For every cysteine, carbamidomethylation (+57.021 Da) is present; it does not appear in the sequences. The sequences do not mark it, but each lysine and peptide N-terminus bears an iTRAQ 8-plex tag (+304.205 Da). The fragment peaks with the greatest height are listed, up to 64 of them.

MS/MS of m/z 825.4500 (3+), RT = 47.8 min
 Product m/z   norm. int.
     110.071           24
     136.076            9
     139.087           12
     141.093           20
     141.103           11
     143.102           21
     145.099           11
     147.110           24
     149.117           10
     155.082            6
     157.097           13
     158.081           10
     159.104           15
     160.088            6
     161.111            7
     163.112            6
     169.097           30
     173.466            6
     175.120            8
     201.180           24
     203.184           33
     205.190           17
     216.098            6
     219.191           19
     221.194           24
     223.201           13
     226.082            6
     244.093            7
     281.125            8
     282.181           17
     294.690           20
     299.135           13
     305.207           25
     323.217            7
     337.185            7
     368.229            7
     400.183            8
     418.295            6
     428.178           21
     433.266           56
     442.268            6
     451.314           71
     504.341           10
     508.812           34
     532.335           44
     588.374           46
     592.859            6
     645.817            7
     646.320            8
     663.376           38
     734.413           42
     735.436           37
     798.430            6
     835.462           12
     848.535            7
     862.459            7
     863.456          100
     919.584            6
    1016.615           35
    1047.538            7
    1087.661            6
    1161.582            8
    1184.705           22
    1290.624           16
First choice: QVMAEPSNEPAPALFHK 99%
Mass error: +1.3 ppm
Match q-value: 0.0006
Residues whose order the peaks leave open: P6-S7, P12-A13
Assigned peaks: 451.314 = y1 | 588.374 = y2 | 294.690 = y2++ | 735.436 = y3 | 368.229 = y3++ | 848.535 = y4 | 1016.615 = y6 | 508.812 = y6++ | 1087.661 = y7 | 1184.705 = y8 | 592.859 = y8++ | 433.266 = b1 | 532.335 = b2 | 663.376 = b3 | 734.413 = b4 | 863.456 = b5 | 1047.538 = b7 | 1161.582 = b8 | 1290.624 = b9 | 862.459 = y13-NH3++ | 504.341 = a2 | 835.462 = a5 | 141.103 = PA-CO internal | 169.097 = PA internal | 216.098 = NE-CO internal | 226.082 = NE-H2O internal | 244.093 = NE internal | 281.125 = PSN-H2O internal | 282.181 = PAL internal | 299.135 = PSN internal | 337.185 = PAPA internal | 428.178 = EPSN internal | 110.071 = immonium H

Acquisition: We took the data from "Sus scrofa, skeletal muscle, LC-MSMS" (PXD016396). The biological material was derived from Sus scrofa domesticus. Conditions of this sample: run type: fraction series; strain: Duroc x Landrace x Large White crossbred; material: longissimus dorsi skeletal muscle; multiplexed diets: control (1.31% lysine), lysine deficiency (0.83% lysine), lysine rescue, pooled reference; fraction: 14. The peptides result from digestion with trypsin. Acquisition details: instrument Orbitrap Fusion, fragmentation HCD.